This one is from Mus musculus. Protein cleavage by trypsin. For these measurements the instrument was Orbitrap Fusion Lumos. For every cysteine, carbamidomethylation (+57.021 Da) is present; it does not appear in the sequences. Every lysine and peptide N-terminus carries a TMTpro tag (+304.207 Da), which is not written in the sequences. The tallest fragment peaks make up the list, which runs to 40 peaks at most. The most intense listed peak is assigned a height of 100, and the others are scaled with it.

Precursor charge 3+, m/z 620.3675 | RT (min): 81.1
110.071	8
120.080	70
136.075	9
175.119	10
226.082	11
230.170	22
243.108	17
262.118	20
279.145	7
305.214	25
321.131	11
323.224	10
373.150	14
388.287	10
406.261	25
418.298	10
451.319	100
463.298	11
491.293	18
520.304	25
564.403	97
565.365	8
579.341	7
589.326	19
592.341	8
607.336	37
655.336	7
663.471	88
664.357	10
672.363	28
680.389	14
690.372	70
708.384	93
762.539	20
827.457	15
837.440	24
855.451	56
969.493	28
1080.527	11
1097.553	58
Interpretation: TNSTFNQVVLK
Estimated confidence: very strong
Theoretical neutral mass: 1858.0809 Da; Precursor mass error: -0.1 ppm; Matched intensity: 81%; Cleavages seen: 10 of 10; Protein: Large ribosomal subunit protein eL18 (Rpl18, P35980); Residues: 39-49; Neutral mass: 1858.081 Da; Order not fixed by the main ion series: none
Fragment annotation: 451.319 is y1; 564.403 is y2; 663.471 is y3; 762.539 is y4; 406.261 is b1; 520.304 is b2; 607.336 is b3; 708.384 is b4; 855.451 is b5; 969.493 is b6; 1097.553 is b7; 589.326 is b3-H2O; 690.372 is b4-H2O; 837.440 is b5-H2O; 1080.527 is b7-NH3; 579.341 is a3; 680.389 is a4; 827.457 is a5; 243.108 is NQ internal; 262.118 is FN internal; 120.080 is Imm-F; 305.214 is intact tag